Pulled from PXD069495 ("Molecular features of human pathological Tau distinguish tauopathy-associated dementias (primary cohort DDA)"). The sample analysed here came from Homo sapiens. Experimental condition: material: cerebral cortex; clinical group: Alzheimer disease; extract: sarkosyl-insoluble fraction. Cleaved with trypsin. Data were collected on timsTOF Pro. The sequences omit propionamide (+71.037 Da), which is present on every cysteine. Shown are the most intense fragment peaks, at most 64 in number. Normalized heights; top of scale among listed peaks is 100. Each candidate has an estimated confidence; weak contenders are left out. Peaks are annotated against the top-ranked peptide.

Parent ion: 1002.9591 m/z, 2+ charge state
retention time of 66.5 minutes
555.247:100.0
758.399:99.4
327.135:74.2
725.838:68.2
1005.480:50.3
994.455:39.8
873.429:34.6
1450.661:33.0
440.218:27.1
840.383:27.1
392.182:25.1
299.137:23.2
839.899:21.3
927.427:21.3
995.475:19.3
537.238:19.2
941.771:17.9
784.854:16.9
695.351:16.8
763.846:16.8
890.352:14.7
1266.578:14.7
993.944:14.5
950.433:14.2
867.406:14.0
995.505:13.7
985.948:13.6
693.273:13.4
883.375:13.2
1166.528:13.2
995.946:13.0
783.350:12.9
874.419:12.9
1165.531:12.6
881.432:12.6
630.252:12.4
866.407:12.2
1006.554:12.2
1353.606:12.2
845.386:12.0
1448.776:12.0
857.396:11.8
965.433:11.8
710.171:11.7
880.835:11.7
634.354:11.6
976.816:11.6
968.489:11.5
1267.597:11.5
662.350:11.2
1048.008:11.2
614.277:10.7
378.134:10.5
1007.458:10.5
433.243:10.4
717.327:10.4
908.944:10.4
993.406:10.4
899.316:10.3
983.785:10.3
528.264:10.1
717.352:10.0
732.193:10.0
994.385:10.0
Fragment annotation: 758.399 y(6); 873.429 y(7) +D; 1165.531 y(9) +YE; 1266.578 y(10) +T; 1353.606 y(11) +S; 1450.661 y(12) +P; 725.838 y(12)++; 783.350 y(13)++ +D; 839.899 y(14)++ +I; 327.135 b(2) +YY; 440.218 b(3) +I; 555.247 b(4) +D; 840.383 b(7) +PST; 717.327 y(12)-NH3++; 537.238 b(4)-H2O; 299.137 a(2); 993.944 precursor-H2O++; 994.455 precursor-NH3++; 392.182 int(YID); 693.273 int(PSTYED); 1166.528 y(9) iso1
Suggested sequence: YYIDPSTYEDPCQAIR
ID confidence: 0.99
Elemental formula: C89H129N21O30S | Monoisotopic mass: 2003.8935 Da | Backbone bonds with an ion: 8 of 15 | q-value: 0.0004 | From protein: Ephrin type-B receptor 6 (EPHB6, O15197) | Order not shown by the fragments: Y8-E9, P11-R16